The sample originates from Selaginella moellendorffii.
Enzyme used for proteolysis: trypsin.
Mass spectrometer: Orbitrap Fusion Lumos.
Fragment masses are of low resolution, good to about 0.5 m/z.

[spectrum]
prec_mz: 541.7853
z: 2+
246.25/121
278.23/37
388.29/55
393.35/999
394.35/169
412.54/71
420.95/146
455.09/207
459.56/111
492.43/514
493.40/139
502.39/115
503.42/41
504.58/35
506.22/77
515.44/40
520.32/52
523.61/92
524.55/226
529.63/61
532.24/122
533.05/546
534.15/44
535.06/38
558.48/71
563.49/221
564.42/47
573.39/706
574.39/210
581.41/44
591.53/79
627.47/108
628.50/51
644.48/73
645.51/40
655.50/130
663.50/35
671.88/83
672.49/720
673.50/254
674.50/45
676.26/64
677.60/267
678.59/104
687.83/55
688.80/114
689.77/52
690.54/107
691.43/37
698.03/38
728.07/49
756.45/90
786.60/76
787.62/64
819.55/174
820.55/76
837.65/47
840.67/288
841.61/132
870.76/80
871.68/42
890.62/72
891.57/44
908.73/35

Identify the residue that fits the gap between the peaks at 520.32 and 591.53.
Spacing 71.21 -> alanine (A), residue mass 71.04.

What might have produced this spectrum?
1. ELYNAVFAR, 99%

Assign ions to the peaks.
{"y2": 246.25, "b3-18": 388.29, "y3": 393.35, "y3+i": 394.35, "y7(2+)": 420.95, "y4": 492.43, "y4+i": 493.40, "b4-18": 502.39, "b4": 520.32, "precursor-18(2+)": 533.05, "y5": 563.49, "y5+i": 564.42, "b5-18": 573.39, "b5": 591.53, "b6-18": 672.49, "y6": 677.60, "y6+i": 678.59, "b6": 690.54, "b6+i": 691.43, "b7-18": 819.55, "b7": 837.65, "y7": 840.67, "y7+i": 841.61, "b8-18": 890.62, "b8": 908.73}

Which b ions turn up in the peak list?
b4, b5, b6, b7 and b8.

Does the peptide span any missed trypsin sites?
No, none.

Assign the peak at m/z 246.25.
m/z 246.25 = y2; the last 2 residues (AR), charge 1+.